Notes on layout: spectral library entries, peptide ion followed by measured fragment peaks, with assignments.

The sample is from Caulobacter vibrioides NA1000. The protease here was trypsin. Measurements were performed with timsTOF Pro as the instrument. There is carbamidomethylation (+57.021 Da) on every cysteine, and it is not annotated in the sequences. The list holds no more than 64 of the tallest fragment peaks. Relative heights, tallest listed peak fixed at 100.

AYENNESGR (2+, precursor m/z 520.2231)
[199.072]=6
[200.000]=8
[207.110]=7 (a2)
[232.102]=13
[235.107]=18 (b2)
[258.105]=7
[271.003]=6
[314.103]=7
[319.172]=8 (y3)
[322.130]=11
[331.583]=11
[340.124]=8
[357.568]=10
[364.146]=7 (b3)
[367.011]=9
[371.090]=8
[379.786]=8
[383.616]=9
[394.665]=15 (y7-NH3 2+)
[403.081]=9
[407.075]=7
[409.628]=8
[424.762]=8
[431.206]=8
[436.613]=10
[448.212]=11 (y4)
[449.216]=15
[455.647]=7
[466.197]=10
[470.158]=9
[476.694]=7
[477.687]=7
[479.669]=13
[484.707]=10 (y8 2+)
[485.105]=7
[489.201]=14
[494.649]=6
[498.167]=7
[504.670]=7
[511.717]=10 (p-NH3 2+)
[518.226]=14
[529.151]=8
[530.095]=6
[532.124]=9
[543.213]=7
[562.253]=28 (y5)
[562.270]=14
[569.209]=7
[575.217]=6 (b5-NH3)
[660.131]=7
[660.275]=9
[668.261]=8
[669.326]=7
[676.301]=94 (y6)
[768.237]=7
[787.338]=38 (y7-H2O)
[788.317]=57 (y7-NH3)
[805.293]=10
[805.336]=100 (y7)
[808.356]=6
[816.311]=11
[918.479]=8
[951.384]=12 (y8-NH3)
[969.415]=7
Confidence in the match: confident, 99%

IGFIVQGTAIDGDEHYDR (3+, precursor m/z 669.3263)
[233.165]=7 (int. FI-CO)
[261.158]=4 (int. FI)
[269.121]=6
[273.160]=4
[287.134]=3 (int. QGT)
[290.182]=5
[295.637]=4 (y4 2+)
[313.147]=4
[318.174]=24
[318.180]=77 (b3)
[341.144]=8
[341.215]=4 (int. IVQ)
[360.157]=8 (y5 2+)
[372.225]=4
[386.205]=3 (int. VQGT)
[389.256]=5
[397.239]=4
[403.270]=40 (a4)
[417.249]=25 (int. GFIV)
[431.224]=4
[431.265]=24 (b4)
[439.225]=6
[453.207]=18 (y3)
[457.229]=5
[485.309]=5
[486.238]=4
[488.286]=6 (int. FIVQ)
[502.337]=13 (a5)
[503.694]=7 (y8 2+)
[517.317]=6
[525.910]=3
[530.333]=18 (b5)
[542.324]=3
[545.308]=7
[553.298]=3
[570.322]=4
[590.268]=18 (y4)
[630.397]=4 (a6)
[658.391]=15 (b6)
[665.785]=6 (y12-H2O 2+)
[719.309]=15 (y5)
[834.337]=9 (y6)
[887.493]=5 (b9)
[891.358]=50 (y7)
[938.441]=4
[988.368]=6 (y8-H2O)
[1006.384]=55 (y8)
[1119.469]=38 (y9)
[1190.507]=25 (y10)
[1291.556]=21 (y11)
[1331.564]=7
[1348.575]=100 (y12)
[1441.620]=5
[1458.613]=84 (y13-H2O)
[1476.633]=86 (y13)
[1540.667]=14
[1557.694]=16 (y14-H2O)
[1575.704]=80 (y14)
[1670.771]=4 (y15-H2O)
[1688.786]=31 (y15)
[1835.854]=23 (y16)
[1892.874]=33 (y17)
[1895.887]=4
[2004.966]=26
Confidence in the match: confident, 99%